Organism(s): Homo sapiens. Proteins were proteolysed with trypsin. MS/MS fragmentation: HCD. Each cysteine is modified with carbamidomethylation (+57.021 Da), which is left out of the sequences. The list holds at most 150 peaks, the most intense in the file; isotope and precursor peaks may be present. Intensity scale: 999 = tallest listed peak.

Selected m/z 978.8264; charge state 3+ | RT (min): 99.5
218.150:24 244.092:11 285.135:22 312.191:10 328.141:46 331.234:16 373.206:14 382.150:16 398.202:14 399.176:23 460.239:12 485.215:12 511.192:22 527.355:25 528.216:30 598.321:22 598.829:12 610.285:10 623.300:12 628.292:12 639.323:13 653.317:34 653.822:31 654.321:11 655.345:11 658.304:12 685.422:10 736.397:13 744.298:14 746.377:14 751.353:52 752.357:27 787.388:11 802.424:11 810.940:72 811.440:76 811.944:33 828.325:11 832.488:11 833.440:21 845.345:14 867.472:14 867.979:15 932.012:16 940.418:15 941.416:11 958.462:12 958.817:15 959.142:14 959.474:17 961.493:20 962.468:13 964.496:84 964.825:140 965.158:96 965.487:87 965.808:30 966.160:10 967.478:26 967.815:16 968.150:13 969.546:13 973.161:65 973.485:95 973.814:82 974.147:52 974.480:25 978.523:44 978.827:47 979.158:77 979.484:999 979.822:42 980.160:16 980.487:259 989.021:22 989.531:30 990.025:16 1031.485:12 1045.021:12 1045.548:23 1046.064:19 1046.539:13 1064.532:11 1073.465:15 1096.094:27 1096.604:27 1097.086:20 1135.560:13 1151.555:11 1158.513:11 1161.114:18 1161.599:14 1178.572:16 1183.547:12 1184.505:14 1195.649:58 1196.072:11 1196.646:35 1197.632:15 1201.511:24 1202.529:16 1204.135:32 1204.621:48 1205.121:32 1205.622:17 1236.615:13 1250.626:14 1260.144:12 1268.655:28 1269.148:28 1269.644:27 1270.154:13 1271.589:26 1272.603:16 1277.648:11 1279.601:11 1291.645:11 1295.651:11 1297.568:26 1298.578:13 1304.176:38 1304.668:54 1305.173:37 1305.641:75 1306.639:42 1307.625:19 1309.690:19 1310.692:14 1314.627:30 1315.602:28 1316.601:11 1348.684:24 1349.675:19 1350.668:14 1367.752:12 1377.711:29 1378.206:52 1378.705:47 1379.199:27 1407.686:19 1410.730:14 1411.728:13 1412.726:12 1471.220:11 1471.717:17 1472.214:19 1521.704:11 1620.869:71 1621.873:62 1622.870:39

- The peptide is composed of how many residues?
  26 residues in total.

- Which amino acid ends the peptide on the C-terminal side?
  Residue: lysine (K).

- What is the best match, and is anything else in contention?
  1. (+43.01)-HFAESETLDQLPLTNPEHFGTPVIAK (very high)

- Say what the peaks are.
  218.150 = y2; 331.234 = y3; 527.355 = y5; 685.422 = y7; 832.488 = y8; 969.546 = y9; 1195.649 = y11; 598.321 = y11^2; 1309.690 = y12; 655.345 = y12^2; 1410.730 = y13; 1620.869 = y15; 810.940 = y15^2; 867.472 = y16^2; 989.021 = y18^2; 1045.548 = y19^2; 1096.094 = y20^2; 1204.135 = y22^2; 1268.655 = y23^2; 1304.176 = y24^2; 1377.711 = y25^2; 328.141 = b2; 399.176 = b3; 528.216 = b4; 744.298 = b6; 845.345 = b7; 1073.465 = b9; 1201.511 = b10; 802.424 = y15-NH3^2; 1260.144 = y23-NH3^2; 1295.651 = y24-NH3^2; 940.418 = b8-H2O; 1184.505 = b10-NH3; 1297.568 = b11-NH3; 1196.072 = b21-NH3^2; 973.161 = precursor-NH3^3; 978.827 = precursor^3; 244.092 = DQ internal; 285.135 = HF internal; 312.191 = PLT internal; 811.440 = y15^2 isotope; 811.944 = y15^2 2nd isotope; 867.979 = y16^2 isotope; 941.416 = b8-H2O isotope; 979.158 = precursor^3 isotope; 989.531 = y18^2 isotope; 990.025 = y18^2 2nd isotope; 1096.604 = y20^2 isotope; 1196.646 = y11 isotope; 1269.148 = y23^2 isotope; 1269.644 = y23^2 2nd isotope; 1270.154 = y23^2 3rd isotope; 1298.578 = b11-NH3 isotope; 1304.668 = y24^2 isotope; 1305.173 = y24^2 2nd isotope; 1310.692 = y12 isotope; 1378.206 = y25^2 isotope; 1378.705 = y25^2 2nd isotope; 1379.199 = y25^2 3rd isotope; 1411.728 = y13 isotope; 1412.726 = y13 2nd isotope; 1621.873 = y15 isotope; 1622.870 = y15 2nd isotope

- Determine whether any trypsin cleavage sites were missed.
  Missed cleavages: none.

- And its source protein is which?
  AT-rich interactive domain-containing protein 4A (ARID4A, P29374), residues 113 to 138.

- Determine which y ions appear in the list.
  y2, y3, y5, y7, y8, y9, y11, y12, y13, y15, y16, y18, y19, y20, y22, y23, y24 and y25.

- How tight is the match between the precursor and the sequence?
  Theory gives m/z 978.8259; the error is then +0.5 ppm.